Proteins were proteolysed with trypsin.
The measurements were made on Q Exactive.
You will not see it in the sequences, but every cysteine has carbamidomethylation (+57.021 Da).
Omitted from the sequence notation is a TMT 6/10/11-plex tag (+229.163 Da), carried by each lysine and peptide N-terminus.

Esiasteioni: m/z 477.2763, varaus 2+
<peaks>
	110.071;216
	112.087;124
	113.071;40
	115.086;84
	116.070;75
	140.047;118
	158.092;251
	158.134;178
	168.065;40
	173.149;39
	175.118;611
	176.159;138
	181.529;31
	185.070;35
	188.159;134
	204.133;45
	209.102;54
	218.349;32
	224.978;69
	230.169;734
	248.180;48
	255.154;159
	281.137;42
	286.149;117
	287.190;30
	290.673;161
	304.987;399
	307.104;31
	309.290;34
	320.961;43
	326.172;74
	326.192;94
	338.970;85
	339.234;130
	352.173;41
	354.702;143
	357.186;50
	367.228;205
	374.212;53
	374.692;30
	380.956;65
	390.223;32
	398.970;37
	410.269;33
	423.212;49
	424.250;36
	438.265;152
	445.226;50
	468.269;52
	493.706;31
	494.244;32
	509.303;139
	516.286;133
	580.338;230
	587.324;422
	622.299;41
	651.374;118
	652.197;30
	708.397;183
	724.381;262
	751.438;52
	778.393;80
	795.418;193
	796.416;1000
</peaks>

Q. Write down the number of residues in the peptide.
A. Number of residues: 8.

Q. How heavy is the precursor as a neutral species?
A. Evaluating 2 × (m/z − 1.00728) gives 952.538 Da.

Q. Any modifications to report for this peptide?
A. No, nothing to report.

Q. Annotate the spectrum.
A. 110.071 -> imm. H; 112.087 -> imm. R-NH3; 158.092 -> y1-NH3; 175.118 -> y1; 230.169 -> cleaved tag; 286.149 -> y3-NH3; 290.673 -> b4 2+; 326.192 -> b5 2+; 339.234 -> a1; 354.702 -> b6 2+; 357.186 -> y4-NH3; 367.228 -> b1; 374.212 -> y4; 390.223 -> b7 2+; 410.269 -> a2; 438.265 -> b2; 468.269 -> precursor-H2O 2+; 509.303 -> b3; 516.286 -> y6; 580.338 -> b4; 587.324 -> y7; 651.374 -> b5; 708.397 -> b6

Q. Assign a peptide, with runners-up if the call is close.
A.
* HAAAAGAR (98%)

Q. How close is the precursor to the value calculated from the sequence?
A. With a calculated m/z of 477.2776, the error comes to -2.6 ppm.